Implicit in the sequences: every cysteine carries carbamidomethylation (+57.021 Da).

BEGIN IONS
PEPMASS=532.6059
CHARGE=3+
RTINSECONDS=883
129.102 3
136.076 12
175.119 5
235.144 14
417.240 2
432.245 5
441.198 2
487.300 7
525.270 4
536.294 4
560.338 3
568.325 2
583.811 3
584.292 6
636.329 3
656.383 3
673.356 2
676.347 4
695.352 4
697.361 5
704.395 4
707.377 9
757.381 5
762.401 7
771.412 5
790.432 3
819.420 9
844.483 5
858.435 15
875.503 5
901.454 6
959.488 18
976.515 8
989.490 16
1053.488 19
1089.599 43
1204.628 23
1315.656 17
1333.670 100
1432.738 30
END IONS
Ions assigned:
y1 +R	175.119
y8	976.515
y9 +I	1089.599
y10 +D	1204.628
y11 +E	1333.670
y12 +V	1432.738
y6-NH3	771.412
y7-NH3	858.435
y8-NH3	959.488
y9-H2O++	536.294
y11-H2O	1315.656
a2	235.144
immonium Y	136.076
Ranked matches:
  YVEDITSTNRIER	99%
Mods: none
Chemical formula: C67H110N20O25
Monoisotopic mass: 1594.7951 Da
Precursor mass error: +0.5 ppm
Explained intensity: 67%
Cleavages seen: 6 of 12
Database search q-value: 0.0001
Order not shown by the fragments: T6-E12

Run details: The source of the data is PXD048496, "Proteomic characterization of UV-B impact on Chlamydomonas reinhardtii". Organism: Chlamydomonas reinhardtii. The sample: material: cells, membrane-enriched pellet; treatment: UV-B; time: 16 h; medium: High Salt Medium. Proteolytic enzyme: trypsin. Spectrometer: Q Exactive HF.